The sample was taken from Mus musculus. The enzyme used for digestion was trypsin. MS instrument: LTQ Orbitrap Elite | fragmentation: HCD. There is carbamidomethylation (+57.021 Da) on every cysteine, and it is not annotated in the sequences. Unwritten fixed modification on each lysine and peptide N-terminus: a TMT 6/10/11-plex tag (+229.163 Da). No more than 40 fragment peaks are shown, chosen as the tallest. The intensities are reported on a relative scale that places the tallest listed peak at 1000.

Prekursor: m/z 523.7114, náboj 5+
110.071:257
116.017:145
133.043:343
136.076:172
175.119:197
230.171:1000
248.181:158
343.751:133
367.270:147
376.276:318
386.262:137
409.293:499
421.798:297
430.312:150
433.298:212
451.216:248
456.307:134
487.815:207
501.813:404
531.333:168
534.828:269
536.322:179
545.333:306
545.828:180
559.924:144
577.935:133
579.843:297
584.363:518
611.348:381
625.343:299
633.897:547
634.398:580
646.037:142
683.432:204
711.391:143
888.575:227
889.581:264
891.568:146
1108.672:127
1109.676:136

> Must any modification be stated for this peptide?
No, nothing to report.

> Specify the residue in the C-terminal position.
Lysine, written K.

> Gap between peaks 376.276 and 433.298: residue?
Gap of 57.022 observed, consistent with residue mass 57.021 for glycine (G).

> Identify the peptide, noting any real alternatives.
KVVGCSCVVVKDYGK
Posterior probability: 0.99

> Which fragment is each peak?
376.276 (y1 +K), 433.298 (y2 +G), 711.391 (y4 +DY), 534.828 (y5^2 +K), 584.363 (y6^2 +V), 633.897 (y7^2 +V), 683.432 (y8^2 +V), 343.751 (b2^2 +KV), 421.798 (b4^2 +VG), 501.813 (b5^2 +C), 545.333 (b6^2 +S), 625.343 (b7^2 +C), 536.322 (b6-H2O^2), 133.043 (C(cam) immonium), 136.076 (Y immonium), 230.171 (cleaved tag), 634.398 (y7^2 13C)